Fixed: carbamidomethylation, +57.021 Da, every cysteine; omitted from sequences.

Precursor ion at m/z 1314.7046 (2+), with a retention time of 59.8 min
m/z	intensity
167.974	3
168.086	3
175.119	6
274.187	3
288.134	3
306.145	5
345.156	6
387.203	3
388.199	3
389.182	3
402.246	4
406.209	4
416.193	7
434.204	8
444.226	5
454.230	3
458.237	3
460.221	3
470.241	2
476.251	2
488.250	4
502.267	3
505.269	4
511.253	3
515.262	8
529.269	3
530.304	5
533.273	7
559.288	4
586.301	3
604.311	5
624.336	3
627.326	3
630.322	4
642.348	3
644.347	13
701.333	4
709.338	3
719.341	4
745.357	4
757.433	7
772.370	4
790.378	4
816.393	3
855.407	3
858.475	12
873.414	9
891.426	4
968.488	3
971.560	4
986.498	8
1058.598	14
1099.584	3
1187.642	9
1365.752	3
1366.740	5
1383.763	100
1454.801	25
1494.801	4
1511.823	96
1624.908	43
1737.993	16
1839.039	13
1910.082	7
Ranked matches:
1. GASFAVADATLLGAPVESLTLNQQVR | almost certain
Mods: none | Monoisotopic mass: 2627.3919 Da | Cleavages seen: 20 of 25 | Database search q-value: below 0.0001 | Order not shown by the fragments: G1-A5, P15-V16
Peak labels: [(175.119, "y1+"), (274.187, "y2+"), (288.134, "ASF-H2O internal"), (306.145, "ASF internal"), (345.156, "b4-H2O+"), (402.246, "y3+"), (406.209, "a5+"), (416.193, "b5-H2O+"), (434.204, "b5+"), (470.241, "NQQV internal"), (515.262, "b6-H2O+"), (530.304, "y4+"), (533.273, "b6+"), (586.301, "b7-H2O+"), (604.311, "b7+"), (627.326, "y5-NH3+"), (644.347, "y5+"), (701.333, "b8-H2O+"), (719.341, "b8+"), (757.433, "y6+"), (772.370, "b9-H2O+"), (790.378, "b9+"), (858.475, "y7+"), (873.414, "b10-H2O+"), (891.426, "b10+"), (971.560, "y8+"), (986.498, "b11-H2O+"), (1058.598, "y9+"), (1099.584, "b12-H2O+"), (1187.642, "y10+"), (1365.752, "y12-H2O+"), (1366.740, "y12-NH3+"), (1383.763, "y12+"), (1454.801, "y13+"), (1494.801, "y14-NH3+"), (1511.823, "y14+"), (1624.908, "y15+"), (1737.993, "y16+"), (1839.039, "y17+"), (1910.082, "y18+")]

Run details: The sample was obtained from Arabidopsis thaliana. Sample conditions: material: whole seedlings; time: 11 days old. Protein cleavage by trypsin. Tandem mass spectra were obtained on Orbitrap Fusion Lumos by means of HCD fragmentation.